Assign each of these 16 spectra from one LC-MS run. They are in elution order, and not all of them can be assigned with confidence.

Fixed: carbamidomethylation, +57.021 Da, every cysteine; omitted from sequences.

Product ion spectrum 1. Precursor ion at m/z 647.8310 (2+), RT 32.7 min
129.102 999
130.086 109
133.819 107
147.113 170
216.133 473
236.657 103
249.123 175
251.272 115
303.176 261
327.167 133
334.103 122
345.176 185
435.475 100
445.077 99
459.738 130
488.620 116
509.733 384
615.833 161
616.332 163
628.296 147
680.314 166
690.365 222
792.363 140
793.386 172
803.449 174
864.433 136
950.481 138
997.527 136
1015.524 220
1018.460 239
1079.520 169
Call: SKEM[+15.9949]ILEATEK (firm)
Species: Bacillus atrophaeus
Ions assigned: 129.102 = y1-H2O, 130.086 = y1-NH3, 147.113 = y1, 216.133 = b2, 327.167 = b3-H2O, 345.176 = b3, 459.738 = b8++, 615.833 = p-CH4SO++, 616.332 = p-CH4SO++ 13C, 690.365 = y6, 803.449 = y7, 950.481 = y8, 1015.524 = y9-CH4SO, 1079.520 = y9

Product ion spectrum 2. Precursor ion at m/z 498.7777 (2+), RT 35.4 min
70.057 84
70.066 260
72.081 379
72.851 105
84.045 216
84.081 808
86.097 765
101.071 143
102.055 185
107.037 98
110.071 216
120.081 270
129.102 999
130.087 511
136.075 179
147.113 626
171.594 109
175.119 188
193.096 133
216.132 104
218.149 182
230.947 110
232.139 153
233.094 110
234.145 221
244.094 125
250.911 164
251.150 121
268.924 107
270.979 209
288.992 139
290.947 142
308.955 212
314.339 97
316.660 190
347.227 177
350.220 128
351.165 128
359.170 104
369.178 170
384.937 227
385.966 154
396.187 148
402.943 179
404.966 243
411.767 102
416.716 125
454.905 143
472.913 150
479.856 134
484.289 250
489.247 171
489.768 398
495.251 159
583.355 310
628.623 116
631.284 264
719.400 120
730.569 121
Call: QDGLVHISK (firm)
Species: Bacillus atrophaeus
Ions assigned: 72.081 = immonium V, 84.045 = immonium Q-NH3, 84.081 = immonium K-NH3, 86.097 = immonium L/I, 101.071 = a1, 110.071 = immonium H, 129.102 = y1-H2O, 130.087 = y1-NH3, 147.113 = y1, 216.132 = y2-H2O, 234.145 = y2, 244.094 = b2, 316.660 = b6-H2O++, 347.227 = y3, 350.220 = LVH internal, 396.187 = b4-H2O, 416.716 = b8-H2O++, 484.289 = y4, 489.768 = p-H2O++, 495.251 = b5-H2O, 583.355 = y5

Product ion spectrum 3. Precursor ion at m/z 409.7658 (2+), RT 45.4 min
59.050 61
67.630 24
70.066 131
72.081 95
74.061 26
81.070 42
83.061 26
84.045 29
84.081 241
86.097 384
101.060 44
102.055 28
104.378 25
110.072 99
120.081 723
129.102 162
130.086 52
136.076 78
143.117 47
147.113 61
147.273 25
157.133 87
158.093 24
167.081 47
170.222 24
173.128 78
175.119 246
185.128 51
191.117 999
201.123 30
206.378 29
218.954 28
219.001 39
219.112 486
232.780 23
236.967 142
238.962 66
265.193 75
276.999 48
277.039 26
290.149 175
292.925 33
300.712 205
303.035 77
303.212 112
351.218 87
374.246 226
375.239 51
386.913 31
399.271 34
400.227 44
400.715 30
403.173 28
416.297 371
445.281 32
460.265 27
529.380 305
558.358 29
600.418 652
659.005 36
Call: AFAILKR (firm)
Species: Bacillus atrophaeus
Ions assigned: 84.081 = immonium K-NH3, 86.097 = immonium L/I, 120.081 = immonium F, 157.133 = AI-CO internal, 158.093 = y1-NH3, 175.119 = y1, 185.128 = AI internal, 191.117 = a2, 219.112 = b2, 265.193 = y4++, 290.149 = b3, 300.712 = y5++, 303.212 = y2, 374.246 = y6++, 399.271 = y3-NH3, 416.297 = y3, 445.281 = FAIL internal, 529.380 = y4, 600.418 = y5

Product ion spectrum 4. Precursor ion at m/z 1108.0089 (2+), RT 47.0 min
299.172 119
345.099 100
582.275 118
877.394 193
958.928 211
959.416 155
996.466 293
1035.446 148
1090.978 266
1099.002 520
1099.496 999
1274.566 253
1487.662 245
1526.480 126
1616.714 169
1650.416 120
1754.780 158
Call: QAVYHENVYDSSEENFRK (good)
Species: Bacillus atrophaeus
Ions assigned: 299.172 = b3, 582.275 = b5-NH3, 877.394 = y14++, 958.928 = y15++, 996.466 = y8, 1035.446 = y17-NH3++, 1099.002 = p-H2O++, 1099.496 = p-NH3++, 1274.566 = y10, 1487.662 = y12, 1616.714 = y13

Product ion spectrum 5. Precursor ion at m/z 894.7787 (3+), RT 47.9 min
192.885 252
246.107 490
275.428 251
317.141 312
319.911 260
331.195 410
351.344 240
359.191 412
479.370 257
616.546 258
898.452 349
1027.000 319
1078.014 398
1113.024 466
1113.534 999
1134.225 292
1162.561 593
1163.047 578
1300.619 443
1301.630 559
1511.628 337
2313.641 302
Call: STGLVATSEINHATPAAYGAHNESRK (tentative)
Ions assigned: 246.107 = b3, 331.195 = a4, 359.191 = b4, 898.452 = y8, 1027.000 = y19++, 1113.024 = y21++, 1113.534 = y21++ 13C, 1162.561 = y22++, 1300.619 = y12, 1301.630 = y12 13C

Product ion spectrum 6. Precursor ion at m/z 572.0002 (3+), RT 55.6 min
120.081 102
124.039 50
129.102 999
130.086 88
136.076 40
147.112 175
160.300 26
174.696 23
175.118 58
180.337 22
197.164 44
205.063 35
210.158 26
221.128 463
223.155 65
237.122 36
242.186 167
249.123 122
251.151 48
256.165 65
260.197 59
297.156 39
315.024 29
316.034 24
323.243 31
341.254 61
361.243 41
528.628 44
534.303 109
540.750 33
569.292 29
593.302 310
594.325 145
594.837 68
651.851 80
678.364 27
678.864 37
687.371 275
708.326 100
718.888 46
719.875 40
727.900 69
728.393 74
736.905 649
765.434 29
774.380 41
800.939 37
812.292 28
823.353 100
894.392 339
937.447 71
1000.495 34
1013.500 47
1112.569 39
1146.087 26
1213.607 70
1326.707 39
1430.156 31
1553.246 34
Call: LKVADNSGAREVLTIK (firm)
Species: Bacillus atrophaeus
Ions assigned: 129.102 = y1-H2O, 130.086 = y1-NH3, 147.112 = y1, 242.186 = b2, 260.197 = y2, 323.243 = b3-H2O, 341.254 = b3, 361.243 = y3, 534.303 = y15+++, 651.851 = y12++, 678.364 = y13-H2O++, 678.864 = y13-NH3++, 687.371 = y13++, 718.888 = b14-H2O++, 727.900 = b14++, 728.393 = b7, 736.905 = y14++
Likely also present: TFADDPTGYR [z=2] - 175.118 = y1, 249.123 = b2, 593.302 = y5, 708.326 = y6, 823.353 = y7, 894.392 = y8

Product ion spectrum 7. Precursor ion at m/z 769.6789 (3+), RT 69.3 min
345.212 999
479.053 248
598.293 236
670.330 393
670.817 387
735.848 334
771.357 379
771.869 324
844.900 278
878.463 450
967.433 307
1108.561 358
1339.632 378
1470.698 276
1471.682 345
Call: LNM[+15.9949]DEFAMGSSTENSGFKPTK (good)
Species: Bacillus atrophaeus
Ions assigned: 345.212 = y3, 598.293 = y11++, 670.330 = y13++, 735.848 = y14++, 771.357 = y15++, 844.900 = y16++, 878.463 = y8, 1108.561 = y10, 1339.632 = y13, 1470.698 = y14

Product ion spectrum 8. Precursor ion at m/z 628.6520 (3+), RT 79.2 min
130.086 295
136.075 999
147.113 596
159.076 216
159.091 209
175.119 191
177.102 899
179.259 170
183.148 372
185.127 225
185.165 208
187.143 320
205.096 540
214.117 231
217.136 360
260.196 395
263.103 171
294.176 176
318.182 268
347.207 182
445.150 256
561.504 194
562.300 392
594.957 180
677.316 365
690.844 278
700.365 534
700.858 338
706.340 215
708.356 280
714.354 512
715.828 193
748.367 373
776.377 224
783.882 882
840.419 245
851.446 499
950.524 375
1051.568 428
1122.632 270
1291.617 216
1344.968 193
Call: GFIADEEATVYKGQDLK (firm)
Species: Bacillus atrophaeus
Ions assigned: 130.086 = y1-NH3, 136.075 = immonium Y, 147.113 = y1, 177.102 = a2, 185.127 = IA internal, 205.096 = b2, 260.196 = y2, 318.182 = b3, 690.844 = y12++, 748.367 = y13++, 783.882 = y14++, 840.419 = y15++, 851.446 = y7, 950.524 = y8, 1051.568 = y9, 1122.632 = y10

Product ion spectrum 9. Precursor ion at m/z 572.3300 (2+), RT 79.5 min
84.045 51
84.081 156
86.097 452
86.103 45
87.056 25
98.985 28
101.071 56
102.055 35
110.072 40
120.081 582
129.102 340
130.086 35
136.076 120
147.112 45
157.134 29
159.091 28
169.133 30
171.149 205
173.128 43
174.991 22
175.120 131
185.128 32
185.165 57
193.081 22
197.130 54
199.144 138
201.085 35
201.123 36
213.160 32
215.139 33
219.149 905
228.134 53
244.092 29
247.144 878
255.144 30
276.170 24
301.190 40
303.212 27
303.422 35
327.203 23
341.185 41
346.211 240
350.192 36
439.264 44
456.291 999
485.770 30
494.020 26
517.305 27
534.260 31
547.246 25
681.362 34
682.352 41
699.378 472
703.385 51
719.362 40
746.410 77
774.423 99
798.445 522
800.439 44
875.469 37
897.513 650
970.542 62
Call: FVVVQDPALR (firm)
Species: Bacillus atrophaeus
Ions assigned: 84.045 = immonium Q-NH3, 86.097 = immonium L/I, 101.071 = immonium Q, 120.081 = immonium F, 157.134 = AL-CO internal, 171.149 = VV-CO internal, 175.120 = y1, 185.128 = AL internal, 199.144 = VV internal, 219.149 = a2, 228.134 = VQ internal, 244.092 = QD internal, 247.144 = b2, 327.203 = VVQ internal, 341.185 = y6-H2O++, 346.211 = b3, 350.192 = y6++, 439.264 = y4-NH3, 456.291 = y4, 681.362 = y6-H2O, 682.352 = y6-NH3, 699.378 = y6, 798.445 = y7, 897.513 = y8

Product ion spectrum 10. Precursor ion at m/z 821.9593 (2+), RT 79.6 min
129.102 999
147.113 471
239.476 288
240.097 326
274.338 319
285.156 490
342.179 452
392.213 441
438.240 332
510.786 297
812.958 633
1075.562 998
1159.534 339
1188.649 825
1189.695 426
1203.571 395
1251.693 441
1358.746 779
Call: NGLGLIAEDRIVGTSK (good)
Species: Bacillus atrophaeus
Ions assigned: 129.102 = y1-H2O, 147.113 = y1, 285.156 = b3, 342.179 = b4, 392.213 = y4, 438.240 = b5-NH3, 812.958 = p-H2O++, 1075.562 = y10, 1188.649 = y11, 1251.693 = b12, 1358.746 = y13

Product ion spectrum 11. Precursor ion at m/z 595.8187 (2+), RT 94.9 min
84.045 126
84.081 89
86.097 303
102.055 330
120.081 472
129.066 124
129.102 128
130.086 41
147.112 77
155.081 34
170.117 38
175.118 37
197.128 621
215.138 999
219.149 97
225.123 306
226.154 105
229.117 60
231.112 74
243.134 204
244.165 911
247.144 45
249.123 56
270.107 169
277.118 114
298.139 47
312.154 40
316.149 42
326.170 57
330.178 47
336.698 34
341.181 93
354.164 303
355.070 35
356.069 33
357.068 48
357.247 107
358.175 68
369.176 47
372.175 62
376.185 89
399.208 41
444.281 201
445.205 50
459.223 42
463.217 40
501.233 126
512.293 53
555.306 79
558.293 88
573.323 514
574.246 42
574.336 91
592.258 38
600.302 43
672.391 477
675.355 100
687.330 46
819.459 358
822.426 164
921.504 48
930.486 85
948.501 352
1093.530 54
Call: EIEFVESLPK (firm)
Species: Bacillus atrophaeus
Ions assigned: 84.045 = immonium E-H2O, 84.081 = immonium K-NH3, 86.097 = immonium L/I, 102.055 = a1, 120.081 = immonium F, 129.102 = y1-H2O, 130.086 = y1-NH3, 147.112 = y1, 215.138 = a2, 219.149 = FV-CO internal, 225.123 = b2-H2O, 226.154 = y2-H2O, 229.117 = VE internal, 243.134 = b2, 244.165 = y2, 247.144 = FV internal, 249.123 = EF-CO internal, 277.118 = EF internal, 298.139 = VES-H2O internal, 316.149 = VES internal, 336.698 = y6++, 354.164 = b3-H2O, 357.247 = y3, 358.175 = EFV-H2O internal, 372.175 = b3, 376.185 = EFV internal, 444.281 = y4, 463.217 = FVES internal, 501.233 = b4-H2O, 573.323 = y5, 600.302 = b5-H2O, 672.391 = y6, 819.459 = y7, 930.486 = y8-H2O, 948.501 = y8

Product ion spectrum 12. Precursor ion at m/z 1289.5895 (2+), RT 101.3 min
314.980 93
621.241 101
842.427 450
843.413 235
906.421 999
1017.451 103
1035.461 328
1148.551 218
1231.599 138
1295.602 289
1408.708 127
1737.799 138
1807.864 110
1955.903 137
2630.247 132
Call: TSEYAASMGGSQIFLEPGEEM[+15.9949]TVK (good)
Species: Bacillus atrophaeus
Ions assigned: 842.427 = y8-CH4SO, 906.421 = y8, 1017.451 = y9-H2O, 1035.461 = y9, 1148.551 = y10, 1295.602 = y11, 1408.708 = y12, 1955.903 = b19

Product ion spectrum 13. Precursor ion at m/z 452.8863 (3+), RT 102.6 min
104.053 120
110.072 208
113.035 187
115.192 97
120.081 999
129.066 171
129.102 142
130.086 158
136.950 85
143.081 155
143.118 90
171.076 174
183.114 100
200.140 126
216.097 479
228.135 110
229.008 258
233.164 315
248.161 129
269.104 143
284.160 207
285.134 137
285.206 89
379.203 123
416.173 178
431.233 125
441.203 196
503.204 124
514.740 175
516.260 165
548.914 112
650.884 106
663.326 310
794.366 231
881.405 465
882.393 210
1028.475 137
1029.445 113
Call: TNLFSMFHMTK (firm)
Species: Bacillus atrophaeus
Ions assigned: 104.053 = immonium M, 110.072 = immonium H, 120.081 = immonium F, 129.102 = y1-H2O, 130.086 = y1-NH3, 200.140 = NL-CO internal, 216.097 = b2, 228.135 = NL internal, 248.161 = y2, 269.104 = HM internal, 285.134 = FH internal, 379.203 = y3, 416.173 = MFH internal, 441.203 = y7++, 503.204 = SMFH internal, 514.740 = y8++, 516.260 = y4, 663.326 = y5, 794.366 = y6, 881.405 = y7, 1028.475 = y8

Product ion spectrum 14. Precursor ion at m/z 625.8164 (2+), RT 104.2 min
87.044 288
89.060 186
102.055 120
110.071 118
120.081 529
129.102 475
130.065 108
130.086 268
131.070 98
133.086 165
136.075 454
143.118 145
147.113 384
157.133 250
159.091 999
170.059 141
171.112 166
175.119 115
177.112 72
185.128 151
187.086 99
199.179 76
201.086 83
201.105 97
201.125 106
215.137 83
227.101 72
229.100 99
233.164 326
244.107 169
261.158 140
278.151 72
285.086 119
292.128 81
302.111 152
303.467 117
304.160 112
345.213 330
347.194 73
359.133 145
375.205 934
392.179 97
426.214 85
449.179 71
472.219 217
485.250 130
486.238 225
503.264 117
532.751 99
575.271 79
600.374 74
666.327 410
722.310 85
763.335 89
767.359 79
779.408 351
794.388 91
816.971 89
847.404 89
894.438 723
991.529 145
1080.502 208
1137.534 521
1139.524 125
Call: IGWDLYQPMK (firm)
Species: Bacillus atrophaeus
Ions assigned: 129.102 = y1-H2O, 130.086 = y1-NH3, 136.075 = immonium Y, 143.118 = a2, 147.113 = y1, 159.091 = immonium W, 171.112 = b2, 201.105 = PM-CO internal, 229.100 = PM internal, 244.107 = GW internal, 278.151 = y2, 292.128 = YQ internal, 302.111 = WD internal, 359.133 = GWD internal, 375.205 = y3, 392.179 = DLY internal, 472.219 = b4, 485.250 = y4-H2O, 486.238 = y4-NH3, 503.264 = y4, 666.327 = y5, 779.408 = y6, 894.438 = y7, 1137.534 = y9

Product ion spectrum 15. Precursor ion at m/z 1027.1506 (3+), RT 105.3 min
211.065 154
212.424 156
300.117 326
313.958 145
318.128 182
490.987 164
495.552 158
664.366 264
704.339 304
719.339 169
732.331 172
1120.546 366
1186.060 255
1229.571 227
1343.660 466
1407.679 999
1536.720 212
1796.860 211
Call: TSEYAASMGGSQIFLEPGEEMTVKEM[+15.9949]LK (tentative); or TSEYAASMGGSQIFLEPGEEM[+15.9949]TVKEMLK (speculative)
Ions assigned for the leading candidate: 300.117 = b3-H2O, 318.128 = b3, 664.366 = y5, 704.339 = y12++, 1407.679 = y12, 1536.720 = y13, 1796.860 = y15

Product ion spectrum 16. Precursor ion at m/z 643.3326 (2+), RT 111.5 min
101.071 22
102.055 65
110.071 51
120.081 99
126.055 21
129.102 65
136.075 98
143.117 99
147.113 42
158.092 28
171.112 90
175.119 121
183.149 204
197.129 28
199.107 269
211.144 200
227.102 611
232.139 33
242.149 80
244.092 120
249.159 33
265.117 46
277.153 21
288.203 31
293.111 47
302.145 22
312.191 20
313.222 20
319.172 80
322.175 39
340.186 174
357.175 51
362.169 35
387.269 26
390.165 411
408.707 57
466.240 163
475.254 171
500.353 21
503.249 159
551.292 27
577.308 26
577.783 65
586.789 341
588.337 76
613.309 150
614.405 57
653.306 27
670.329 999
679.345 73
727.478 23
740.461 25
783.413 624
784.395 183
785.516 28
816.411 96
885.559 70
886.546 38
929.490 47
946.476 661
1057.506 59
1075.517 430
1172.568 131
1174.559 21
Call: LPEYLGFFSGR (firm)
Species: Bacillus atrophaeus
Ions assigned: 102.055 = immonium E, 120.081 = immonium F, 136.075 = immonium Y, 158.092 = y1-NH3, 175.119 = y1, 183.149 = a2, 199.107 = PE-CO internal, 211.144 = b2, 227.102 = PE internal, 232.139 = y2, 249.159 = YL-CO internal, 265.117 = EY-CO internal, 277.153 = YL internal, 293.111 = EY internal, 302.145 = y3-NH3, 312.191 = a3, 319.172 = y3, 322.175 = b3-H2O, 340.186 = b3, 390.165 = PEY internal, 466.240 = y4, 475.254 = a4, 503.249 = b4, 577.783 = y10-H2O++, 586.789 = y10++, 613.309 = y5, 653.306 = y6-NH3, 670.329 = y6, 783.413 = y7, 946.476 = y8, 1057.506 = y9-H2O, 1075.517 = y9, 1172.568 = y10
Likely also present: VAAVEAEGDAQTGINIVLR [z=3] - 171.112 = b2, 242.149 = b3, 288.203 = y2, 387.269 = y3, 500.353 = y4, 727.478 = y6

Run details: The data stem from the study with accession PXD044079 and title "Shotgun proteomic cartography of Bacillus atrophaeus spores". Species sampled: Bacillus atrophaeus ATCC 9372. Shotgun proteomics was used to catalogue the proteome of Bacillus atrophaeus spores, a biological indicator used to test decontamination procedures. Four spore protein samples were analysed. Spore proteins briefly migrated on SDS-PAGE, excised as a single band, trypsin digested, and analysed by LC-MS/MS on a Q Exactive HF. Conditions of this sample: strain: ATCC 9372; material: spores; extract: SDS-PAGE single band, trypsin digest. Protease: trypsin. Instrument for these spectra: Q Exactive HF.